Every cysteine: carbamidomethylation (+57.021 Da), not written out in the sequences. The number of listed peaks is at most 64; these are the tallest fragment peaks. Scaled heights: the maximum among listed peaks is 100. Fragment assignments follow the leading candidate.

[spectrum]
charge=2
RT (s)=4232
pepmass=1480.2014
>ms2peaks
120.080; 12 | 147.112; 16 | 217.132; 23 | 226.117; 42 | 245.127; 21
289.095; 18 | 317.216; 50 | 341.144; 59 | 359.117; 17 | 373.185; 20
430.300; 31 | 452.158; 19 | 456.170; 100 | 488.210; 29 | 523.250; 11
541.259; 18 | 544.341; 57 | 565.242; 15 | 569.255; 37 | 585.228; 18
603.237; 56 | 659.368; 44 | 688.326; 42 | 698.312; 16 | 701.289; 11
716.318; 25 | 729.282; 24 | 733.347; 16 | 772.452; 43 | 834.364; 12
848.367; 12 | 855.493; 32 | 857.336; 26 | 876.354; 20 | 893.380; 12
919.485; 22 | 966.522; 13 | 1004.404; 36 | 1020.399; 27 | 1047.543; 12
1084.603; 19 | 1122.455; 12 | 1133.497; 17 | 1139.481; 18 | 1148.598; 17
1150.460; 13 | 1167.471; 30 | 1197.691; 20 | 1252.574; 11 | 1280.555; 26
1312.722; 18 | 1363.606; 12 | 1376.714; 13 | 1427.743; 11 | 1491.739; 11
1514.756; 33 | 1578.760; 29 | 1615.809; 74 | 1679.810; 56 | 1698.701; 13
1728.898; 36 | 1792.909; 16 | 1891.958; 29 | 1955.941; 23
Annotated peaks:
| m/z | ion |
|---|---|
| 456.170 | PQDD internal |
| 1615.809 | y15-CH4SO |
| 341.144 | PQD internal |
| 544.341 | y5 |
| 1679.810 | y15 |
| 603.237 | b5 |
| 317.216 | y3 |
| 659.368 | y6 |
| 772.452 | y7 |
| 688.326 | a6 |
| 226.117 | PQ internal |
| 569.255 | PQDDL internal |
| 1004.404 | b8 |
| 1728.898 | y16-CH4SO |
| 1514.756 | y14-CH4SO |
| 855.493 | y8-CH4SO |
| 430.300 | y4 |
| 1167.471 | b9 |
| 488.210 | b4 |
| 1891.958 | y17-CH4SO |
| 1578.760 | y14 |
| 1280.555 | b10 |
| 716.318 | b6 |
| 729.282 | PQDDLC internal |
| 217.132 | a2 |
| 1955.941 | y17 |
| 919.485 | y8 |
| 245.127 | b2 |
| 373.185 | b3 |
| 876.354 | b7 |
| 452.158 | CQY internal |
| 585.228 | b5-H2O |
| 1139.481 | a9 |
| 289.095 | CQ internal |
| 1148.598 | y10 |
| 359.117 | QDD internal |
| 698.312 | b6-H2O |
| 147.112 | y1 |
| 565.242 | LCQY internal |
| 1376.714 | y12 |
| 1698.701 | b14 |
| 1047.543 | y9 |
| 120.080 | Imm-F |
| 1491.739 | y13 |
Candidate peptides:
* FPQDDLCQYITSDDLTQM[+15.9949]LDNLGLK (prob. 99%)
PTMs: oxidation on M18; Elemental formula: C127H199N31O46S2; Calculated monoisotopic mass: 2958.3627 Da; Organism: Homo sapiens

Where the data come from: The sample analysed here came from Homo sapiens. For digestion, trypsin was used. Fragmentation: HCD.